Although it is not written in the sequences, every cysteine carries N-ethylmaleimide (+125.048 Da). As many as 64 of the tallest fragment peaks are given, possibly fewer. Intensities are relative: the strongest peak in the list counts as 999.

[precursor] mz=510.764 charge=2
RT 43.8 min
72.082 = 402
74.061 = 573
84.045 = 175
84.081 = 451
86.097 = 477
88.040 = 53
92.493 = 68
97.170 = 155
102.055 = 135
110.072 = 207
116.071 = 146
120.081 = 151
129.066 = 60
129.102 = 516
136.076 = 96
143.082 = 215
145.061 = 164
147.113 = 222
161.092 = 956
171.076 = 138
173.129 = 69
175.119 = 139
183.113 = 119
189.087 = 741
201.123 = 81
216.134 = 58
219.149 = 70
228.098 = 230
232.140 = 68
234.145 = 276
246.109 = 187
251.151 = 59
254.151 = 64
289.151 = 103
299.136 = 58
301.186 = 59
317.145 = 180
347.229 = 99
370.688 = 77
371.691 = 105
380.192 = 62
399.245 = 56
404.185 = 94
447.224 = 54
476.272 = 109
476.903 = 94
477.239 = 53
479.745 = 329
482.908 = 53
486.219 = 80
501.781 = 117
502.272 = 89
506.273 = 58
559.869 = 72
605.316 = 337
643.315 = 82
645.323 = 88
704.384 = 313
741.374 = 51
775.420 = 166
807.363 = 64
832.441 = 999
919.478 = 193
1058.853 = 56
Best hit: TSGAVEEISK (secure, 99%)
Chemical formula: C42H73N11O18
Theoretical neutral mass: 1019.5135 Da
Share of listed intensity explained: 72%
Cleavages seen: 9 of 9
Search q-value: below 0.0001
Precursor neutral mass: 1019.513 Da
Ion assignments:
72.082 = 402 <imm V>
74.061 = 573 <a1>
84.045 = 175 <imm E-H2O>
84.081 = 451 <imm K-NH3>
86.097 = 477 <imm L/I>
88.040 = 53 <none>
92.493 = 68 <none>
97.170 = 155 <none>
102.055 = 135 <imm E>
110.072 = 207 <none>
116.071 = 146 <none>
120.081 = 151 <none>
129.066 = 60 <int(GA)>
129.102 = 516 <y1-H2O>
136.076 = 96 <none>
143.082 = 215 <none>
145.061 = 164 <int(SG)>
147.113 = 222 <y1>
161.092 = 956 <a2>
171.076 = 138 <b2-H2O>
173.129 = 69 <int(IS-CO)>
175.119 = 139 <none>
183.113 = 119 <int(IS-H2O)>
189.087 = 741 <b2>
201.123 = 81 <int(IS)>
216.134 = 58 <y2-H2O>
219.149 = 70 <none>
228.098 = 230 <b3-H2O>
232.140 = 68 <none>
234.145 = 276 <y2>
246.109 = 187 <b3>
251.151 = 59 <none>
254.151 = 64 <none>
289.151 = 103 <a4>
299.136 = 58 <b4-H2O>
301.186 = 59 <none>
317.145 = 180 <b4>
347.229 = 99 <y3>
370.688 = 77 <none>
371.691 = 105 <none>
380.192 = 62 <none>
399.245 = 56 <none>
404.185 = 94 <none>
447.224 = 54 <none>
476.272 = 109 <y4>
476.903 = 94 <none>
477.239 = 53 <none>
479.745 = 329 <none>
482.908 = 53 <none>
486.219 = 80 <none>
501.781 = 117 <none>
502.272 = 89 <none>
506.273 = 58 <none>
559.869 = 72 <none>
605.316 = 337 <y5>
643.315 = 82 <none>
645.323 = 88 <none>
704.384 = 313 <y6>
741.374 = 51 <none>
775.420 = 166 <y7>
807.363 = 64 <none>
832.441 = 999 <y8>
919.478 = 193 <y9>
1058.853 = 56 <none>

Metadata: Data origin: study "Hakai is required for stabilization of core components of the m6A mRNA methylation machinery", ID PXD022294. Sample source (organism): Drosophila melanogaster. Sample details: strain: S2R+; material: cells; genotype: control knockdown (lacZ dsRNA). The protein sample was treated with trypsin for digestion. Instrument = Q Exactive Plus; fragmentation = HCD.